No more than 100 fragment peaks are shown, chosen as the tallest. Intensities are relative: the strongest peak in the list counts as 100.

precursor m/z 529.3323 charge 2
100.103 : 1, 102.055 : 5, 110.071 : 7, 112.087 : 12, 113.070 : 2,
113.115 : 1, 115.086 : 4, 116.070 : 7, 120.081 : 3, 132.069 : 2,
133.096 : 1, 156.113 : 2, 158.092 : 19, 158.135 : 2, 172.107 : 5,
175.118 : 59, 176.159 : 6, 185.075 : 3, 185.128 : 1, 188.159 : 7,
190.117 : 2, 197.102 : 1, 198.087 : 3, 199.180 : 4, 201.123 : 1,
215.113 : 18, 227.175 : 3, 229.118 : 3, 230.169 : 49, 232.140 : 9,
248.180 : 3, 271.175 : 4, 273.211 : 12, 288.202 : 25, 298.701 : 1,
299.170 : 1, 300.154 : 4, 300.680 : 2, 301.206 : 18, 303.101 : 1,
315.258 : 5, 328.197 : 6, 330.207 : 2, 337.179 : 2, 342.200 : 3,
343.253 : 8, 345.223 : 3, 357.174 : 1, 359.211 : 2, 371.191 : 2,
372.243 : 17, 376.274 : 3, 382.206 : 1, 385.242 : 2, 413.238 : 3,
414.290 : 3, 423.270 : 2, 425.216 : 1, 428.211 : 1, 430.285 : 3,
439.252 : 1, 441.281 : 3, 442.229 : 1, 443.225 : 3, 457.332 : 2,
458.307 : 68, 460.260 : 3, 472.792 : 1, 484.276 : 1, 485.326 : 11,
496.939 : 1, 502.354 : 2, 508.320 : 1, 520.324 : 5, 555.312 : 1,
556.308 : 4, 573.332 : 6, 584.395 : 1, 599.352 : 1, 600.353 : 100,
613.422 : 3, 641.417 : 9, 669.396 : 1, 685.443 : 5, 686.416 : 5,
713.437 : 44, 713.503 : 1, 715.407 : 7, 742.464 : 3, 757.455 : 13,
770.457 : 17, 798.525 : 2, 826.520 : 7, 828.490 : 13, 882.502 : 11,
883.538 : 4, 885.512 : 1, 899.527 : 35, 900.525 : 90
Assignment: (+229.16)-AAIDLIGR
Probability correct: 0.99
Modified residues: a TMT 6/10/11-plex tag on the N-terminus; Theoretical neutral mass: 1056.6494 Da; Error: +0.6 ppm; Matched intensity: 60%; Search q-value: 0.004; Species: Nematostella vectensis; Precursor neutral mass: 1056.650 Da; Order not shown by the fragments: none
Interpreted peaks: {"175.118": "y1 +R", "232.140": "y2 +G", "345.223": "y3 +I", "458.307": "y4 +L", "573.332": "y5 +D", "686.416": "y6 +I", "757.455": "y7 +A", "301.206": "b1 +(+229.16)-A", "372.243": "b2 +A", "485.326": "b3 +I", "600.353": "b4 +D", "713.437": "b5 +L", "826.520": "b6 +I", "883.538": "b7 +G", "158.092": "y1-NH3", "215.113": "y2-NH3", "328.197": "y3-NH3", "441.281": "y4-NH3", "556.308": "y5-NH3", "669.396": "y6-NH3", "273.211": "a1", "457.332": "a3", "685.443": "a5", "798.525": "a6", "520.324": "p-H2O++", "185.128": "int. AI", "199.180": "int. LI-CO", "201.123": "int. ID-CO", "227.175": "int. LI", "229.118": "int. ID", "300.154": "int. AID", "342.200": "int. IDL", "413.238": "int. AIDL", "112.087": "R-NH3 immonium", "230.169": "whole tag"}

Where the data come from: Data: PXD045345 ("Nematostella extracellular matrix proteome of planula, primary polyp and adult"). The sample derives from Nematostella vectensis. Sample details: material: decellularized mesoglea (extracellular matrix). The sample was digested using trypsin. MS instrument: Q Exactive.